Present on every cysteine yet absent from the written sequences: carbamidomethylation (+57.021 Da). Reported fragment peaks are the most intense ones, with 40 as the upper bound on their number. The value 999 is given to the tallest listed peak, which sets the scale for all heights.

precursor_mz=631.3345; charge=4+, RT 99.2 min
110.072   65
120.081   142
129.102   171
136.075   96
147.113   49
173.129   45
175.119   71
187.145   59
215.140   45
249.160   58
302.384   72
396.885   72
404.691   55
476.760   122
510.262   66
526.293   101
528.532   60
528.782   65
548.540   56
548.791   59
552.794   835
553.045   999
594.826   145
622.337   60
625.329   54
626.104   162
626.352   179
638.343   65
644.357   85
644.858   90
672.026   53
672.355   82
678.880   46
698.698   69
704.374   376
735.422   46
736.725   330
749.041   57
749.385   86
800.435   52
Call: LISPPTNFN(+0.98)HLVHVGPANGRPGAR
Match probability: 40%
Runners-up: LISPPTN(+0.98)FNHLVHVGPANGRPGAR (prob. 40%); LISPPTNFNHLVHVGPANGRPGAR as its M+1 isotope (prob. 10%)
Source protein: Serine/threonine-protein kinase MRCK gamma (CDC42BPG, Q6DT37)
Annotated peaks (top candidate):
- y1, 175.119
- y10²⁺, 476.760
- y11²⁺, 526.293
- y12²⁺, 594.826
- y12³⁺, 396.885
- y13²⁺, 644.357
- y19³⁺, 672.355
- y21⁴⁺, 553.045
- imm H, 110.072
- imm F, 120.081
- y13²⁺+i, 644.858

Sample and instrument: Species sampled: Homo sapiens. Sample conditions: material: cultured breast cancer cells. Proteolysis: trypsin. Spectra were acquired by HCD fragmentation.